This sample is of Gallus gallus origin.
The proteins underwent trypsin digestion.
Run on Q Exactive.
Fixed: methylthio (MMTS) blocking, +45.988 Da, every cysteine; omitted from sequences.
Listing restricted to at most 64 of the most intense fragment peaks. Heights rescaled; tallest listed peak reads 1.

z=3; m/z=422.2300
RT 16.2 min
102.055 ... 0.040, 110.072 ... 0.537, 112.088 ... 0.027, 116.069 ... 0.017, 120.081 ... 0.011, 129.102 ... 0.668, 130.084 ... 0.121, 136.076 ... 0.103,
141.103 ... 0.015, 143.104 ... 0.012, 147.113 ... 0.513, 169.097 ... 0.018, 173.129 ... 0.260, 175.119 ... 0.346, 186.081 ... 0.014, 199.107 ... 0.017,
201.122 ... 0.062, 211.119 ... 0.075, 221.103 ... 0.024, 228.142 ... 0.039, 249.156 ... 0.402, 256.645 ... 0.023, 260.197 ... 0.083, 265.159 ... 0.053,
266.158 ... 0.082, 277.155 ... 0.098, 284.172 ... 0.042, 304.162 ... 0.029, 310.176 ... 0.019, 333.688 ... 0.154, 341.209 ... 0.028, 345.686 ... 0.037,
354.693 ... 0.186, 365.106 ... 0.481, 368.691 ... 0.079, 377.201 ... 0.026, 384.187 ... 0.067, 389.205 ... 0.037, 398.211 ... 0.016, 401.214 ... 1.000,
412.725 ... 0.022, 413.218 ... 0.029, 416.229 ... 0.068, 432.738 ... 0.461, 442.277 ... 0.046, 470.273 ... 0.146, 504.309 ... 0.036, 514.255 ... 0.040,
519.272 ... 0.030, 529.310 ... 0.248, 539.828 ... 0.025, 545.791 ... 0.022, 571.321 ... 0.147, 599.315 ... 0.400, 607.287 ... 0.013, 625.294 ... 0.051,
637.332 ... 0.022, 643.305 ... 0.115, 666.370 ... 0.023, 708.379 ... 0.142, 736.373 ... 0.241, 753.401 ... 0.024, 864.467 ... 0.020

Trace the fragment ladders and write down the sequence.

The neutral mass calculated from the precursor m/z 422.2300 and charge 3+ is 1263.668 Da.

y ladder (C-terminus first), start = water + proton (19.018):
y1 175.119: +156.101 = R
y2 304.162: +129.043 = E
y3 401.214: +97.052 = P
y4 529.310: +128.096 = K
y5 666.370: +137.060 = H
End of the y ladder to MH+: 598.31 = residues left unassigned

b ladder from the N-terminus, baseline proton = 1.007:
b ion 470.273: +469.266 = residues left unassigned
b ion 599.315: +129.042 = E
b ion 736.373: +137.058 = H
b ion 864.467: +128.094 = K
Whole peptide (MH+, less water) minus the last b ion: 382.20 = residues left unassigned

Reading, N- to C-terminus: <469.266>EHKPER (unresolved stretches are given as masses).

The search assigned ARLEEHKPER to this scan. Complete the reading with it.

469.266 = ARLE (calculated 469.265)
Total: 1263.668 Da calculated, 1263.668 Da from the precursor.

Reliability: 0.99
Labelled peaks:
m/z 401.21: y3
m/z 110.07: imm(H)
m/z 432.74: b7^2
m/z 599.32: b5
m/z 175.12: y1
m/z 529.31: y4
m/z 736.37: b6
m/z 333.69: y5^2
m/z 571.32: a5
m/z 470.27: b4
m/z 708.38: a6
m/z 368.69: b6^2
m/z 211.12: b2-17
m/z 416.23: prec-18^3
m/z 384.19: y3-17
m/z 265.16: y4^2
m/z 442.28: a4
m/z 102.06: imm(E)
m/z 389.21: y6-18^2
m/z 519.27: y8^2
m/z 304.16: y2
m/z 112.09: imm(R-17)
m/z 256.65: y4-17^2
m/z 666.37: y5
m/z 545.79: b9^2
m/z 864.47: b7
m/z 398.21: y6^2